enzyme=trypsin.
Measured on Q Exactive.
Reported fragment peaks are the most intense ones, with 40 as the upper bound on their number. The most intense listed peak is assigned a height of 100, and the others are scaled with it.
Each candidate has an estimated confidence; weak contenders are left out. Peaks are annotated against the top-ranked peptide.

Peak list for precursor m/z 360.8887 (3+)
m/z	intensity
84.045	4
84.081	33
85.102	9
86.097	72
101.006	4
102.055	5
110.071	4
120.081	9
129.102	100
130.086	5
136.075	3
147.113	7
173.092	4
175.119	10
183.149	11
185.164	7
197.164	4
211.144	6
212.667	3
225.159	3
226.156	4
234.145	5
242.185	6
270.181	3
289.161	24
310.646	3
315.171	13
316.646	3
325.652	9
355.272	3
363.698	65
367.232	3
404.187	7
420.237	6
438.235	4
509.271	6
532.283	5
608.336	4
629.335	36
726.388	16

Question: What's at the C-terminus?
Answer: Arginine (R).

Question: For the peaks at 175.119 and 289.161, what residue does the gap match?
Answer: A difference of 114.042 is observed; it matches asparagine (N), residue mass 114.043.

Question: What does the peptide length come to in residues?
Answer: 9 residues in total.

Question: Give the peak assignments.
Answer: 84.081 [immonium K-NH3], 86.097 [immonium L/I], 175.119 [y1], 183.149 [internal-LP-CO], 211.144 [internal-LP], 225.159 [b2-NH3], 226.156 [internal-PK], 242.185 [b2], 289.161 [y2], 315.171 [y5++], 355.272 [b3], 363.698 [y6++], 404.187 [y3], 420.237 [y7++], 438.235 [internal-PPKD], 532.283 [y4], 629.335 [y5], 726.388 [y6]

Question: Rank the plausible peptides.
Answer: LKLPPKDNR
Conf.: 99%
Lower-ranked matches: -

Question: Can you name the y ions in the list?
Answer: y1, y2, y3, y4, y5, y6 and y7.